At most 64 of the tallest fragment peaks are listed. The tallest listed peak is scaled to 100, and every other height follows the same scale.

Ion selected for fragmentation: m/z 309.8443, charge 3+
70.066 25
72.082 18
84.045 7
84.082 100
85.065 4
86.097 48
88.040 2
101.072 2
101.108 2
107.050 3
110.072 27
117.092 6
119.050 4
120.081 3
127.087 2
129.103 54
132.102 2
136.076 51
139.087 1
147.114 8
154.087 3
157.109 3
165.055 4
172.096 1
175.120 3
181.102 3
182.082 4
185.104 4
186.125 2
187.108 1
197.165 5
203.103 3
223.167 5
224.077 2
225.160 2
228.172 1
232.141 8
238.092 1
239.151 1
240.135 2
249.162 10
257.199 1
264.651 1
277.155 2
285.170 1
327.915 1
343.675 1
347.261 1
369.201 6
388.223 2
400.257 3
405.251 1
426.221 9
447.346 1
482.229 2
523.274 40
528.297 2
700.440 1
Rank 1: KIYPGHGR
Estimated probability: 99%
Modifications: none
Calculated mass: 926.5086 Da
Bond coverage: 6 of 7
Protein's organism: Homo sapiens
Precursor neutral mass: 926.511 Da
Order not shown by the fragments: K1-I2
Fragment ions: {"84.082": "imm(K-NH3)", "136.076": "imm(Y)", "86.097": "imm(L/I)", "523.274": "y5", "110.072": "imm(H)", "70.066": "imm(P)", "249.162": "int IY-CO", "426.221": "y4", "232.141": "y2", "369.201": "y3", "185.104": "y3 2+", "175.120": "y1", "157.109": "y1-H2O", "225.160": "b2-NH3", "388.223": "b3-NH3", "101.108": "a1", "277.155": "int IY", "405.251": "b3", "343.675": "y6 2+"}

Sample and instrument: Source species: Homo sapiens. The sample: extract: MHC class I immunoprecipitated peptides. Sample preparation did not include digestion with a protease. Instrument of acquisition: orbitrap.